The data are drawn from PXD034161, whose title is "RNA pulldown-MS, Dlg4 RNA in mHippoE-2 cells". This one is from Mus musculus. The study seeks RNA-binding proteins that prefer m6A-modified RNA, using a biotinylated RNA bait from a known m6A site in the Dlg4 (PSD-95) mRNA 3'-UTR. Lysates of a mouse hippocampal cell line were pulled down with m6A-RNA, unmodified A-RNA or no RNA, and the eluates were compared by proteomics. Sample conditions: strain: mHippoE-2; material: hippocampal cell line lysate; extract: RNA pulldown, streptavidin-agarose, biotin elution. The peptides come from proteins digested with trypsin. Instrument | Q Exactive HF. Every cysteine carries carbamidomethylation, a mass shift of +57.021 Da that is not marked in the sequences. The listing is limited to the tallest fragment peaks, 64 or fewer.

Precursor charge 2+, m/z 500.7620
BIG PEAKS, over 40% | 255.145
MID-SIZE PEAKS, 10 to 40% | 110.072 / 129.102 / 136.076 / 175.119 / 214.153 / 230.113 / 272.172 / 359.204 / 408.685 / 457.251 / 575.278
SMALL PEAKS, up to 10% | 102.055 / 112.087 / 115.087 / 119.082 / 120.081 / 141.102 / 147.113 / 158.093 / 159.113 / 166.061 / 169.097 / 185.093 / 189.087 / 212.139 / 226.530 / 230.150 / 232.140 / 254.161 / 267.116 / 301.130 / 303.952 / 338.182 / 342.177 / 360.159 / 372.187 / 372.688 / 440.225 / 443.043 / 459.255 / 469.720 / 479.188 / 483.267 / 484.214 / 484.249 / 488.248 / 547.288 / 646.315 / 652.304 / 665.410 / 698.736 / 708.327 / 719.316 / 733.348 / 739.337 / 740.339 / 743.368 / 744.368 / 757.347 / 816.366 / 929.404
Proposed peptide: KENGVNSPR
Confidence: 98%
Elemental formula: C40H69N15O15
Theoretical neutral mass: 999.5098 Da
Precursor mass error: -0.3 ppm
Bond coverage: 5 of 8
Residues whose order the peaks leave open: K1-E2, G4-N6
Annotated peaks:
- 102.055: Imm-E
- 112.087: Imm-R-NH3
- 158.093: y1-NH3
- 175.119: y1
- 230.150: a2
- 254.161: y2-H2O
- 255.145: y2-NH3
- 272.172: y2
- 342.177: y3-NH3
- 359.204: y3
- 372.187: b3
- 743.368: y7
Likely co-fragmented peptide: SSTHASVSPASEPSR [z=3] - b5 484.214, y4 488.248, y5 575.278, y6 646.315, b8 757.347